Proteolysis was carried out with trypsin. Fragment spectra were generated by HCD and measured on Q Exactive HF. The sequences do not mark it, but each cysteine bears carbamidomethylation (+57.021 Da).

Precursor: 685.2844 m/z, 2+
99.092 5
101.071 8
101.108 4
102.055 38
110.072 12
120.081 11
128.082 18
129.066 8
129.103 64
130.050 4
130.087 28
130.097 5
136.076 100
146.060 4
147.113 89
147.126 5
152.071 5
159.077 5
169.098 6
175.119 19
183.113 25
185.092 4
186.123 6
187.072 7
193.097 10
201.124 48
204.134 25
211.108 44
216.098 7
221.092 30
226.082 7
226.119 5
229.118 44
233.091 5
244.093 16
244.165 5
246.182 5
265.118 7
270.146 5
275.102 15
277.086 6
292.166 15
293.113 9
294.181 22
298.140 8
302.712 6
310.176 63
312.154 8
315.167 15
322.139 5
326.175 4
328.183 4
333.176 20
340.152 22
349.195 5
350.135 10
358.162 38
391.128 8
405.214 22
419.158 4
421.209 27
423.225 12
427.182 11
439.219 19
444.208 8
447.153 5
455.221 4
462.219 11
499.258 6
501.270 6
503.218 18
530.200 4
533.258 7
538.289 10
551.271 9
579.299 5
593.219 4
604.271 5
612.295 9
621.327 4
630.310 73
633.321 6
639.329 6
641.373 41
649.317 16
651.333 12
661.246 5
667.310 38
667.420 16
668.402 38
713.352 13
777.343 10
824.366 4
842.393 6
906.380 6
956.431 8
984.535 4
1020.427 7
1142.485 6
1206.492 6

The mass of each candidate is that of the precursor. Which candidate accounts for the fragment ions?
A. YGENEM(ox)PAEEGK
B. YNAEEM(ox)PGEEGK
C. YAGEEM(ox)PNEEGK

A, that is, YGENEM(ox)PAEEGK.

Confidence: 99%
Peak labels: 101.108 immonium K, 102.055 immonium E, 129.103 y(1)-18, 130.087 y(1)-17, 136.076 immonium Y, 147.113 y(1), 186.123 y(2)-18, 193.097 a(2), 204.134 y(2), 221.092 b(2), 298.140 internal PAE, 315.167 y(3)-18, 322.139 a(3), 333.176 y(3), 350.135 b(3), 391.128 internal NEM(ox), 427.182 internal PAEE, 444.208 y(4)-18, 447.153 b(4)-17, 462.219 y(4), 533.258 y(5), 593.219 b(5), 612.295 y(6)-18, 630.310 y(6), 777.343 y(7), 842.393 y(8)-64, 906.380 y(8), 956.431 y(9)-64, 1020.427 y(9), 1206.492 y(11)